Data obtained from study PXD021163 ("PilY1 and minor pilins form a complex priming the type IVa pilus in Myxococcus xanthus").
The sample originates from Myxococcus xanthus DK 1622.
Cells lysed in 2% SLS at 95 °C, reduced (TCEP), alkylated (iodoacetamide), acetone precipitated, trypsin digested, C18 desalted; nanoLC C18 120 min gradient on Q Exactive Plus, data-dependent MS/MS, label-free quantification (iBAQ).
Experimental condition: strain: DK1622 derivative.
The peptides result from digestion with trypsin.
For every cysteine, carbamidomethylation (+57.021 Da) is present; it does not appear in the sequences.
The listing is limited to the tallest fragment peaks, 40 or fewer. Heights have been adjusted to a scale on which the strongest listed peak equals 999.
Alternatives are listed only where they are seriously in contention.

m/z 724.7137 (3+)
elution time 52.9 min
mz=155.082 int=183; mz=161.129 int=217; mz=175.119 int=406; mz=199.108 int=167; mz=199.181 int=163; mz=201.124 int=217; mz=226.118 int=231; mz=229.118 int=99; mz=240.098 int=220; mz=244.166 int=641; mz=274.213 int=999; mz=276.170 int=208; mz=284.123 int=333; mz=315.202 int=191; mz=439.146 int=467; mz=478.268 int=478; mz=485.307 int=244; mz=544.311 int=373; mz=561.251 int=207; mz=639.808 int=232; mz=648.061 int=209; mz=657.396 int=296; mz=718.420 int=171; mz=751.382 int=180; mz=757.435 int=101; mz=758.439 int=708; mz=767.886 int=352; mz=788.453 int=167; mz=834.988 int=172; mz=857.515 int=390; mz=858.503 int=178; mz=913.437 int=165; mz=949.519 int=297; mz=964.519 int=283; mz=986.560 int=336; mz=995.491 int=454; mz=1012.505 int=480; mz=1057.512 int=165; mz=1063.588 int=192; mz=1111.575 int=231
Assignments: 244.17 y2 | 315.20 y3 | 544.31 y6 | 657.40 y7 | 758.44 y8 | 857.52 y9 | 986.56 y10 | 949.52 y19-H2O 2+ | 240.10 b2-NH3
Top candidate: QQFKPQADGSVEVTLSAAAPK
Probability correct: 0.90
Formula: C95H154N26O32 | Calculated monoisotopic mass: 2171.1222 Da | Error: -1.4 ppm | Share of listed intensity explained: 29% | Cleavages seen: 7 of 20 | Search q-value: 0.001 | From protein: Transglutaminase-like superfamily domain protein (MXAN_5953, Q1CZT3) | Location: 323-343 | Neutral mass: 2171.119 Da